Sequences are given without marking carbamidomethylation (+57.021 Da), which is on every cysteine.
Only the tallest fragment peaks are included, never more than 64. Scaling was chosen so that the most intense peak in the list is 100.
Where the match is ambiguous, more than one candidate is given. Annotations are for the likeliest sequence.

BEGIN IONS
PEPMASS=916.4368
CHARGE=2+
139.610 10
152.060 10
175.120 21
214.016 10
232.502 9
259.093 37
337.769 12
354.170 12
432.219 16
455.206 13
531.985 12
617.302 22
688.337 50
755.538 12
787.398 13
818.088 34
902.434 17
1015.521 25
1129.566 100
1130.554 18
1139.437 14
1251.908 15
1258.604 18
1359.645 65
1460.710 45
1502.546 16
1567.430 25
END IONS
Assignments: y1 (175.120), y3 (432.219), y5 (617.302), y6 (688.337), y7 (787.398), y8 (902.434), y9 (1015.521), y11 (1129.566), y12 (1258.604), y13 (1359.645), y14 (1460.710), b2 (259.093), b3-H2O (354.170), b4-H2O (455.206)
Best match: EELTTEGGLDVAGQEQR, probability 99%
Modifications: none; Formula: C74H122N22O32; Precursor error: -0.3 ppm; Matched intensity: 70%; Cleavages seen: 12 of 16; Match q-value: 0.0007; Protein match: Pyridoxine 5'-phosphate synthase (pdxJ, Q9I5G5); Protein positions: 102-118; Taxon: Pseudomonas aeruginosa; Residues the ladder does not order: G13-Q14, E15-Q16

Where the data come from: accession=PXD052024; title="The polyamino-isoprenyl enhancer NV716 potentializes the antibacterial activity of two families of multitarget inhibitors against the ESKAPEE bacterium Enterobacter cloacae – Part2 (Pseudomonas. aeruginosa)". Sample: Pseudomonas aeruginosa BWHPSA046. The sample was digested using trypsin. Run on Q Exactive Plus. Fragment peaks have been charge-reduced to 1+ wherever their charge could be determined.